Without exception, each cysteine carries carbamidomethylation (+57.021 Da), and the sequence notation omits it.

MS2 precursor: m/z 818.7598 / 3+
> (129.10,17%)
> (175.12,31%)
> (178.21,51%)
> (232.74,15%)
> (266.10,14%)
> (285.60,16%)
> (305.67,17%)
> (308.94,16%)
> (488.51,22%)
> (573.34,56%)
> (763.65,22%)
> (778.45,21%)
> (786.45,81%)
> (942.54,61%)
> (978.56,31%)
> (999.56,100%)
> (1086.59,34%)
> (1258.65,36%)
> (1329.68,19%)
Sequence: KPEPNVLSLM(ox)AGDSGGVNVGELVR (confidence 90%)
Modified residues: oxidation on M10
Mass error: -0.3 ppm
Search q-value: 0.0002
Neutral mass: 2453.258 Da
Order taken from the database: K1-L7, S8-L9, G12-D13, G16-V17, N18-V19, G20-V23
Peak annotations: 175.12 y1; 573.34 y5; 786.45 y7; 942.54 y9; 999.56 y10; 1086.59 y11; 1258.65 y13; 1329.68 y14; 778.45 b7; 978.56 b9

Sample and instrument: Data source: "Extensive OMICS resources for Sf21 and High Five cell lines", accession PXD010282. The study's record names Spodoptera frugiperda and Trichoplusia ni. Sample conditions: strain: High Five; material: cells; extract: tryptic peptides, high pH reversed-phase prefractionated; method: MaxQuant Andromeda peak list, HCD FTMS. The digesting enzyme was trypsin. Note that fragments of known charge are reported as if singly charged.